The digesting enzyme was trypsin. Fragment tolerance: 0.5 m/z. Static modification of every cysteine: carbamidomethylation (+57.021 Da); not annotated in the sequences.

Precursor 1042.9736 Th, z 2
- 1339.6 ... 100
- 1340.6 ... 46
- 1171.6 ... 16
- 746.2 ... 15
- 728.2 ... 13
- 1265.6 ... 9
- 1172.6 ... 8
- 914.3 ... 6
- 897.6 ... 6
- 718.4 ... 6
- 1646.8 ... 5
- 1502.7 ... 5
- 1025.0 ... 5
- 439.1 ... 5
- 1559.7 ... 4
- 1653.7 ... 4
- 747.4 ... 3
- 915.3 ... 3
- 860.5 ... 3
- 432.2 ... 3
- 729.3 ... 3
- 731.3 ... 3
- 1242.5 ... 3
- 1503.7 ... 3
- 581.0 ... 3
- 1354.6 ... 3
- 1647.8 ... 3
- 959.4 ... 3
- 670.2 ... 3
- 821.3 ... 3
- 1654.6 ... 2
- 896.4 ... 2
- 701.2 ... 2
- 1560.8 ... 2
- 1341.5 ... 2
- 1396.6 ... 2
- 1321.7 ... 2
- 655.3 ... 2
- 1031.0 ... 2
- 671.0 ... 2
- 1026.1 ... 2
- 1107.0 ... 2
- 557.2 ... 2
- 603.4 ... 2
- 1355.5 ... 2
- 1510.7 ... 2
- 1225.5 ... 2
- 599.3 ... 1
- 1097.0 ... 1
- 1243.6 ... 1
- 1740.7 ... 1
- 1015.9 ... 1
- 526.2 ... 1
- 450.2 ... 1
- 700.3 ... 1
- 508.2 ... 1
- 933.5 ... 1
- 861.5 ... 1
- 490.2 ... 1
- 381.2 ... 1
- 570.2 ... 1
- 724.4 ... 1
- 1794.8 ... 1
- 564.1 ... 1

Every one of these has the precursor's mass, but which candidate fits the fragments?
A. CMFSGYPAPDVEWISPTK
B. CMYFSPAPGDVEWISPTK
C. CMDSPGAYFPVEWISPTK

Best fit: A

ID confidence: 99%
Fragment matches: 432.2 y4+ | 439.1 b3+ | 508.2 b4-H2O+ | 526.2 b4+ | 718.4 a6+ | 728.2 b6-H2O+ | 729.3 b6-H2O+ 13C | 731.3 y6+ | 746.2 b6+ | 747.4 b6+ 13C | 860.5 y7+ | 861.5 y7+ 13C | 896.4 b8-H2O+ | 897.6 y16++ | 914.3 b8+ | 915.3 b8+ 13C | 959.4 y8+ | 1171.6 y10+ | 1172.6 y10+ 13C | 1242.5 y11+ | 1243.6 y11+ 13C | 1321.7 y12-H2O+ | 1339.6 y12+ | 1340.6 y12+ 13C | 1354.6 b12+ | 1355.5 b12+ 13C | 1502.7 y13+ | 1503.7 y13+ 13C | 1559.7 y14+ | 1560.8 y14+ 13C | 1646.8 y15+ | 1647.8 y15+ 13C | 1653.7 b14+ | 1654.6 b14+ 13C | 1740.7 b15+